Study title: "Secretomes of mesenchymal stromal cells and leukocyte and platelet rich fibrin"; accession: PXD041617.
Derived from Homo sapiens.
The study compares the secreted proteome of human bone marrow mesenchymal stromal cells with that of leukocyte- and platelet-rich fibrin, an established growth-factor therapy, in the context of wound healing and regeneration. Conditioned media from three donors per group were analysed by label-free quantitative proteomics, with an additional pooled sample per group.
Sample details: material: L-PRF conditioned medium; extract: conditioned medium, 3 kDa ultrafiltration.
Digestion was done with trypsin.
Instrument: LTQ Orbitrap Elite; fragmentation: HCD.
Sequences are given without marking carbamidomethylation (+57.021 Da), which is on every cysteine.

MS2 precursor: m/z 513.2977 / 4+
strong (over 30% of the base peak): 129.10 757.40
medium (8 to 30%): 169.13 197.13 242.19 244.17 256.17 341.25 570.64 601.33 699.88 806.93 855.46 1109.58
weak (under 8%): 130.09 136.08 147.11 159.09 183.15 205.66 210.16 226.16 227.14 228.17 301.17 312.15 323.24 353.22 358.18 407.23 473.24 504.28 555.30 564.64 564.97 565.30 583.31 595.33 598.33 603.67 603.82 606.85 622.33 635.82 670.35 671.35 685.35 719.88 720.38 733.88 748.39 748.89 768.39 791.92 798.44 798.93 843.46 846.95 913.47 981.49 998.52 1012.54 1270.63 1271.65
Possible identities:
* IKVPVDWNRVNKPPYPK: confident
PTMs: none | Precursor mass error: +4.5 ppm | Matched intensity: 78% | Bond coverage: 12 of 16 | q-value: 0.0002 | Order not shown by the fragments: I1-K2, N8-V10, N11-K12
Fragment annotation: 129.10 [y1-H2O]; 130.09 [y1-NH3]; 136.08 [Y immonium]; 147.11 [y1]; 159.09 [W immonium]; 169.13 [internal VP-CO]; 197.13 [internal VP]; 226.16 [y2-H2O]; 227.14 [y2-NH3]; 228.17 [internal KV]; 242.19 [b2]; 244.17 [y2]; 301.17 [y5++]; 312.15 [internal PVD]; 323.24 [b3-H2O]; 341.25 [b3]; 358.18 [internal PPY]; 407.23 [y3]; 504.28 [y4]; 570.64 [y14+++]; 598.33 [y10-NH3++]; 601.33 [y5]; 603.67 [y15+++]; 606.85 [y10++]; 699.88 [y11++]; 748.39 [y12-H2O++]; 757.40 [y12++]; 806.93 [y13++]; 843.46 [y7]; 846.95 [y14-NH3++]; 855.46 [y14++]